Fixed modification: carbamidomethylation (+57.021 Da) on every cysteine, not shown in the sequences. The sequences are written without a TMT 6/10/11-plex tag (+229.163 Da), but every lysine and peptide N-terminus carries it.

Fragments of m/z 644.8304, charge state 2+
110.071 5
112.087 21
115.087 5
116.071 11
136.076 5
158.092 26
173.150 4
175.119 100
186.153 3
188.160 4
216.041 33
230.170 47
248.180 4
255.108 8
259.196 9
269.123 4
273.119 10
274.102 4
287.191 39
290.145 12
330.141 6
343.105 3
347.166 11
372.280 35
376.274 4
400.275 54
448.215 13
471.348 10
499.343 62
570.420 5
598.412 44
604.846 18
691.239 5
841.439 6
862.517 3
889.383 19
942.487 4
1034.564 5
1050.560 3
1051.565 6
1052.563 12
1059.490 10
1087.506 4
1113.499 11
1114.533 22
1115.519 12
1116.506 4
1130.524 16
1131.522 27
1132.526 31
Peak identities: y1 +R (175.119), y2 +D (290.145), y3 +G (347.166), y4 +T (448.215), y5 +Y[+79.9663] (691.239), y7 +VV (889.383), b1 +G (287.191), b2 +I (400.275), b3 +V (499.343), b4 +V (598.412), b5 +Y[+79.9663] (841.439), b6 +T (942.487), b8 +GD (1114.533), y1-NH3 (158.092), y2-NH3 (273.119), y3-NH3 (330.141), a1 (259.196), a2 (372.280), a3 (471.348), a4 (570.420), int. TGD (274.102), int. VY[+79.9663] (343.105), imm(R-NH3) (112.087), imm(Y) (136.076), imm(Y(ph)) (216.041), intact tag (230.170)
ID: GIVVY[+79.9663]TGDR
Probability: 99%
Monoisotopic mass: 1287.6427 Da
Precursor error: +2.7 ppm
Cleavages seen: 8 of 8
Organism: Mus musculus
Measured neutral mass: 1287.646 Da

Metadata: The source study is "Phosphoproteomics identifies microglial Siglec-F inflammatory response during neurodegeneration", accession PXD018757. The origin of the sample is Mus musculus. Recorded for this sample: method: TMT labelled, phosphopeptide enrichment, LC-MS/MS; extract: phosphotyrosine enrichment. The digest was prepared with trypsin. Fragmentation used: HCD.